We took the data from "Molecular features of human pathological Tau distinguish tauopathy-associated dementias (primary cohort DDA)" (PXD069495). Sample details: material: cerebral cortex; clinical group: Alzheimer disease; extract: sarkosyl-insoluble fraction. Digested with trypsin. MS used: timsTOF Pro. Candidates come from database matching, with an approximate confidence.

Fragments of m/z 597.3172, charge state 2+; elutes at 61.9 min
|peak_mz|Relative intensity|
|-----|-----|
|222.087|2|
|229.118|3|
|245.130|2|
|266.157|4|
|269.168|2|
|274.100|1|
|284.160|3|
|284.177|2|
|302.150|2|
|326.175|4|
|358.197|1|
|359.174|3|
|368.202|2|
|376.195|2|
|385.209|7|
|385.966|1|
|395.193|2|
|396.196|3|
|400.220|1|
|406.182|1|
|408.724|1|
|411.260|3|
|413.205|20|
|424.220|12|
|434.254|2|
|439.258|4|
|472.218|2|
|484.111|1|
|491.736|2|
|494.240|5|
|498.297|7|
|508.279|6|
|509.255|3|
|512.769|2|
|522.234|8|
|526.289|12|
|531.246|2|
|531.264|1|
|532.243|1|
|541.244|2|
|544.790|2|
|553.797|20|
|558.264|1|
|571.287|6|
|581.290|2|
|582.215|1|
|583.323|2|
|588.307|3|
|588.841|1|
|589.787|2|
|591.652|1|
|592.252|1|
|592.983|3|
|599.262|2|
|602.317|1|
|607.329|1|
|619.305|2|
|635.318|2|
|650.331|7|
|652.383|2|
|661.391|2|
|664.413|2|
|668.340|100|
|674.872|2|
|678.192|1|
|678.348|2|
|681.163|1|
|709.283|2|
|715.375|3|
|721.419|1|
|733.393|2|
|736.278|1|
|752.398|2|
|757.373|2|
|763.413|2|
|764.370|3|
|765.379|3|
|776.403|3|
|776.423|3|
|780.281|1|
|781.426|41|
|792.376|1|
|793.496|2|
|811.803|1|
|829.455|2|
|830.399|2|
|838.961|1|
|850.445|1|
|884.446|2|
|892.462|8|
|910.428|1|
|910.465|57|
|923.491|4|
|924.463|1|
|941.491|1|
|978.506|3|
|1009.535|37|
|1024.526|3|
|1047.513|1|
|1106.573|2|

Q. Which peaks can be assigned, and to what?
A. y4 424.220, y5 +F 571.287, y6 +P 668.340, y7 +L 781.426, y8 +E 910.465, y9 +V 1009.535, y10²⁺ +P 553.797, b3 +SPV 284.160, b4 +E 413.205, b5 +L 526.289, b9 884.446, b10 +Y 1047.513, y8-H2O 892.462, y10-H2O²⁺ 544.790, b4-H2O 395.193, b5-H2O 508.279, b7-H2O 752.398, a4 385.209, precursor-H2O²⁺ 588.307, internal-VE 229.118, internal-PF 245.130, internal-PFG 302.150, internal-PFGG 359.174, internal-PVEL 439.258, internal-PFGGY 522.234

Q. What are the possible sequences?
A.
#1 SPVELPFGGYK (99%)

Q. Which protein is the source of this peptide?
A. 4-trimethylaminobutyraldehyde dehydrogenase (ALDH9A1, P49189), residues 451 to 461.

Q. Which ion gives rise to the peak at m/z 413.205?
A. At m/z 413.205 the ion is b4, which denotes the first 4 residues (SPVE), charge 1+.

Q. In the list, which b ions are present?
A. b3, b4, b5, b9 and b10.